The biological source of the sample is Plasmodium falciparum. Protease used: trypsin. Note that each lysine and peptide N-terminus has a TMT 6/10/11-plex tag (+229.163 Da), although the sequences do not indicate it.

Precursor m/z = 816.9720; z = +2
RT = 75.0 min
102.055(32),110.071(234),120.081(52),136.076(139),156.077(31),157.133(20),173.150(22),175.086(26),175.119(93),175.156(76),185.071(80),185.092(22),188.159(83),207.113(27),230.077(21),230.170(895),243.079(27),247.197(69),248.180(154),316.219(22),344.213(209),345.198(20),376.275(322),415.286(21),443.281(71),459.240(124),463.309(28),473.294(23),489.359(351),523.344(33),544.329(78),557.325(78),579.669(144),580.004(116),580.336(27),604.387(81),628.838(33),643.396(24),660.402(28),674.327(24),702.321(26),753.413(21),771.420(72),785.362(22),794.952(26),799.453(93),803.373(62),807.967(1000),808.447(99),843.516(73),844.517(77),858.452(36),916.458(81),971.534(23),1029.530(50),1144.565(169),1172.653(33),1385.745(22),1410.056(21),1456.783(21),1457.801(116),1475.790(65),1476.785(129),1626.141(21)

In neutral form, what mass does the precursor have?
Multiplying (m/z − 1.00728) by 2 gives a neutral mass of 1631.929 Da.

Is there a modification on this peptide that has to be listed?
No reportable modification.

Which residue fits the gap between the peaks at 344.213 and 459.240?
Delta = 115.027; match: aspartate (D) (residue mass 115.027).

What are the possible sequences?
NDNETLIDIK [strong, 90%]

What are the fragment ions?
102.055	immonium E
230.077	internal DN
230.170	whole tag
316.219	a1+
344.213	b1+
376.275	y1+
459.240	b2+
489.359	y2+
604.387	y3+
674.327	a4+
702.321	b4+
785.362	b5-H2O+
803.373	b5+
808.447	precursor-NH3++
916.458	b6+
1144.565	b8+